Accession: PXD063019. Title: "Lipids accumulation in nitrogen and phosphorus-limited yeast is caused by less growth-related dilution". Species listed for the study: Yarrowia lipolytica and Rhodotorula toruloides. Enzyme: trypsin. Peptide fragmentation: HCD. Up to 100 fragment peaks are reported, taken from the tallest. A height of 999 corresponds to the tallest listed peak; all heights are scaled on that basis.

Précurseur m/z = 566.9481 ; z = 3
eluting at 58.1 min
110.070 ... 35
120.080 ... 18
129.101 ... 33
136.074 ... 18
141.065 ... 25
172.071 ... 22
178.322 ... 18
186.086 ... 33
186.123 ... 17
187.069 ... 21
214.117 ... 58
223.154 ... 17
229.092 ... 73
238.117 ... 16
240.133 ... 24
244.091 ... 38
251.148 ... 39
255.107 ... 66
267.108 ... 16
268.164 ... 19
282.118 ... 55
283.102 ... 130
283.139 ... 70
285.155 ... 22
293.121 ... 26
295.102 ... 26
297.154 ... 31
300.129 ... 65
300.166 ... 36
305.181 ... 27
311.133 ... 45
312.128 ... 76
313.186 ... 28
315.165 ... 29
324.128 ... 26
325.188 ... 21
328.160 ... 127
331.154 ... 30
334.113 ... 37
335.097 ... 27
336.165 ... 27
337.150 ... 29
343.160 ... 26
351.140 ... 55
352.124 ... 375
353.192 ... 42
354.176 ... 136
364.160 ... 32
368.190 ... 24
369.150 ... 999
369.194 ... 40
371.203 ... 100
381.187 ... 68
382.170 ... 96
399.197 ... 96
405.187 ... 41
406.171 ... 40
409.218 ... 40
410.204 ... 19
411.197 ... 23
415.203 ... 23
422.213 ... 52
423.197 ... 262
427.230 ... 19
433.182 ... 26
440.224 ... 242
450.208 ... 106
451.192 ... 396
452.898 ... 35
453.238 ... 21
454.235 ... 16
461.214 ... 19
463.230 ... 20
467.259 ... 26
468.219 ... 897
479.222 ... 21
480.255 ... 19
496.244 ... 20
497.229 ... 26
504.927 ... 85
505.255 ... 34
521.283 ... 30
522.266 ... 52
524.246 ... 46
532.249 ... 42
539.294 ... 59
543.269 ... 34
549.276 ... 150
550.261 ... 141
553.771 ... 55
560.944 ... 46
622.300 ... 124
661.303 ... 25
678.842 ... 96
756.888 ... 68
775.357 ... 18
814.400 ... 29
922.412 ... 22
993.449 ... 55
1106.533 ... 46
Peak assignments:
409.218 y3
524.246 y4
661.303 y5
331.154 y5^2+
922.412 y7
993.449 y8
497.229 y8^2+
1106.533 y9
553.771 y9^2+
622.300 y10^2+
678.842 y11^2+
756.888 y13^2+
504.927 y13^3+
814.400 y14^2+
543.269 y14^3+
187.069 b2
244.091 b3
343.160 b4
297.154 b6^2+
315.165 a4
560.944 p-H2O^3+
110.070 immonium H
120.080 immonium F
Likeliest peptide: ADGVIHLAFNHDFSR (confidence 90%)
Modified residues: none; Molecular formula: C76H111N23O22; Mass error: -2.9 ppm; Backbone bonds with an ion: 11 of 14; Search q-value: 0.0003; From protein: NAD-dependent epimerase/dehydratase (FGENESH: predicted gene_10.261, A0A0K3CKS5); Location: 65-79; Measured neutral mass: 1697.822 Da; Order not fixed by the main ion series: F9-N10, F13-R15